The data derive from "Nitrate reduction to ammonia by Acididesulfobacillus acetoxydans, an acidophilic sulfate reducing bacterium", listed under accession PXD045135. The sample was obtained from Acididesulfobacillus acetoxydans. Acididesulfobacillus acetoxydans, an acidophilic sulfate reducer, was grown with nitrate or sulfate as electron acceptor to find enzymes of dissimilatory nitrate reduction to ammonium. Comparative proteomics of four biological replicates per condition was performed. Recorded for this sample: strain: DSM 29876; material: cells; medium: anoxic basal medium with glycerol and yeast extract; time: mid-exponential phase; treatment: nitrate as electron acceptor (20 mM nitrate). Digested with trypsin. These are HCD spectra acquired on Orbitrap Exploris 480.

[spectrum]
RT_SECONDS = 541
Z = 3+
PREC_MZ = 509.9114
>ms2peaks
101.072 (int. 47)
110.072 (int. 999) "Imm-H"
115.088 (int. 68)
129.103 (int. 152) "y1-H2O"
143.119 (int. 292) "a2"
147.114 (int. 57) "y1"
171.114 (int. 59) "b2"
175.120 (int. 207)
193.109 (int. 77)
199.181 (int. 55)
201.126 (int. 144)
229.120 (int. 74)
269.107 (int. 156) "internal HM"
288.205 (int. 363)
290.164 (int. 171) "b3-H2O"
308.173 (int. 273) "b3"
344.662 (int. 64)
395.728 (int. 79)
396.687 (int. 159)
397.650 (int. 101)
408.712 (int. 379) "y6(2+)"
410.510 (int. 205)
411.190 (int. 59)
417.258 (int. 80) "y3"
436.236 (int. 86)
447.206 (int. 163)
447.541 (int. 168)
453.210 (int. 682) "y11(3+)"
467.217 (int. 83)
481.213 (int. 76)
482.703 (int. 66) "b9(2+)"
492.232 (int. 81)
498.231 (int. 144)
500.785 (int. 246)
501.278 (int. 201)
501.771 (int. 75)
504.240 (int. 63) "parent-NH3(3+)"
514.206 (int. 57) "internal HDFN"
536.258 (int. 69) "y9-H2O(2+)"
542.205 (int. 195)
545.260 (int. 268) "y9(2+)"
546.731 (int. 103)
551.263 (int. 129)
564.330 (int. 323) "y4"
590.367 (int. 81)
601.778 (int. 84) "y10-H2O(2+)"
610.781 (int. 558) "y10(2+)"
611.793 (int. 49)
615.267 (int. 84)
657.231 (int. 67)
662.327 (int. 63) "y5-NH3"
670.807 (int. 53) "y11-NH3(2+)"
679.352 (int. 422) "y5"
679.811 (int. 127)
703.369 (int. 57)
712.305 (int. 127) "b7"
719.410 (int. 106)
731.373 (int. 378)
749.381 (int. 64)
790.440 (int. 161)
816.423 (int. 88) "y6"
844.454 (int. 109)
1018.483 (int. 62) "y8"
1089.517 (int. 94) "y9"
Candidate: GLHMASDHDFNRK (0.99)
Elemental formula: C64H98N22O20S
Mass error: +4.9 ppm
Explained intensity: 55%
Bond coverage: 9 of 12
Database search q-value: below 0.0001
Source protein: Threonine synthase (DEACI_0848, A0A8S0XAP4)
Protein positions: 268-280
Organism: Acididesulfobacillus acetoxydans
Neutral mass: 1526.712 Da
Residues whose order the peaks leave open: G1-L2, S6-D7, N11-R12